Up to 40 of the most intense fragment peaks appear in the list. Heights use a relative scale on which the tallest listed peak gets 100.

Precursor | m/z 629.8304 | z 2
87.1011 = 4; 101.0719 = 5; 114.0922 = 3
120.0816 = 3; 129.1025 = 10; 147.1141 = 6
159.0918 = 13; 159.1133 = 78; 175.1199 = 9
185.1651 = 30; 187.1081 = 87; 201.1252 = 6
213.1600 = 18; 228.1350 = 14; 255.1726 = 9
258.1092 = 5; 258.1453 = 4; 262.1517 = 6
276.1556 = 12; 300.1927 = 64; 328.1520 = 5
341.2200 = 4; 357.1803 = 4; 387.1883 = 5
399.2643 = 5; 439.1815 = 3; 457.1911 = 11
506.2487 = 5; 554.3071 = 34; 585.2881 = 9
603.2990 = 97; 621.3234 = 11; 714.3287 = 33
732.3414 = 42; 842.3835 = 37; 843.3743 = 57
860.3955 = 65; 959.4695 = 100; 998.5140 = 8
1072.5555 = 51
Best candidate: SVIVQEPTEEK
Conf.: secure
PTMs: none
Molecular formula: C54H91N13O21
Explained intensity: 90%
Backbone bonds with an ion: 8 of 10
Neutral mass: 1257.646 Da
Order not shown by the fragments: S1-V2, T8-E9
Fragment assignments:
mz,ion
147.1141,y1
276.1556,y2
506.2487,y4
603.2990,y5
732.3414,y6
860.3955,y7
959.4695,y8
1072.5555,y9
187.1081,b2
300.1927,b3
399.2643,b4
129.1025,y1-18
258.1453,y2-18
387.1883,y3-18
585.2881,y5-18
714.3287,y6-18
842.3835,y7-18
843.3743,y7-17
159.1133,a2
621.3234,prec-17(2+)
185.1651,internal VI-28
213.1600,internal VI
228.1350,internal VQ
258.1092,internal QE
328.1520,internal EPT
341.2200,internal IVQ
357.1803,internal VQE
457.1911,internal EPTE
101.0719,immonium Q

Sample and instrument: The sample was taken from Homo sapiens. Sample details: extract: MHC class I immunoprecipitated peptides. Protease treatment was omitted before the peptides were measured. For these measurements the instrument was orbitrap.